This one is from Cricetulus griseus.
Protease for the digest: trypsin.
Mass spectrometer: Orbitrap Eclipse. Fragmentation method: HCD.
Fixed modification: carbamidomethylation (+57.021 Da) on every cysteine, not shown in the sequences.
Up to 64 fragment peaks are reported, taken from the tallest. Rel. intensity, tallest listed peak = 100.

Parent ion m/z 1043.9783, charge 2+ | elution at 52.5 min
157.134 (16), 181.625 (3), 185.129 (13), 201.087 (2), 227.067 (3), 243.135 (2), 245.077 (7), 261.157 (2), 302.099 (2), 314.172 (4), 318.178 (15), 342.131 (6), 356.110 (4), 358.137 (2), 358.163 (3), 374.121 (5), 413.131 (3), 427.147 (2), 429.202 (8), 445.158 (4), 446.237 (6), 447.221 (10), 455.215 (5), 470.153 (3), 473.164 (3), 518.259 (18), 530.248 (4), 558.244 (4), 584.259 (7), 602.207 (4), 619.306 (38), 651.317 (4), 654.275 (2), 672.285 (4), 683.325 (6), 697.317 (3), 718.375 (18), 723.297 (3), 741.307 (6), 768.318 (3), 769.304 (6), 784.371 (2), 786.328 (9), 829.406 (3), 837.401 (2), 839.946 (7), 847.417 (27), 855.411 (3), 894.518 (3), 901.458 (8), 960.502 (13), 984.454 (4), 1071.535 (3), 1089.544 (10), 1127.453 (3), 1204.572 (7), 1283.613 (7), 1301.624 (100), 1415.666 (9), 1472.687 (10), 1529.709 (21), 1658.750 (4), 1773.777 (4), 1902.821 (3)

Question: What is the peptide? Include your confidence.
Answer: AIEDEGGNPDEIEVTAEGNK (confident, 99%)

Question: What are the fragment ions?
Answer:
157.134 → a2
185.129 → b2
201.087 → internal AE
227.067 → internal ED-H2O
243.135 → internal IE
245.077 → internal ED
261.157 → y2
302.099 → internal DEG
314.172 → b3
318.178 → y3
342.131 → internal PDE
356.110 → internal EDE-H2O
358.137 → internal EGGN
358.163 → internal IED
374.121 → internal EDE
429.202 → b4
447.221 → y4
455.215 → internal PDEI
518.259 → y5
530.248 → a5
558.244 → b5
584.259 → internal PDEIE
619.306 → y6
651.317 → y12 2+
654.275 → b7-H2O
672.285 → b7
683.325 → internal PDEIEV
718.375 → y7
768.318 → b8-H2O
769.304 → b8-NH3
786.328 → b8
829.406 → y8-H2O
847.417 → y8
960.502 → y9
1071.535 → y10-H2O
1089.544 → y10
1127.453 → b11
1204.572 → y11
1283.613 → y12-H2O
1301.624 → y12
1415.666 → y13
1472.687 → y14
1529.709 → y15
1658.750 → y16
1773.777 → y17
1902.821 → y18

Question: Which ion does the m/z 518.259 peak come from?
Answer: What appears at m/z 518.259 is y5, namely the last 5 residues (AEGNK), charge 1+.

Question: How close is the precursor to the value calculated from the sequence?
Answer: The deviation from the calculated m/z of 1043.9742 is +3.9 ppm.

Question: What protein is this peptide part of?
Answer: Scaffold attachment factor B1 isoform X2 (Safb, A0A9J7FZ43), residues 64 to 83; number of other genes with the same peptide: 1.

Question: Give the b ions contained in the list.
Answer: b2, b3, b4, b5, b7, b8 and b11.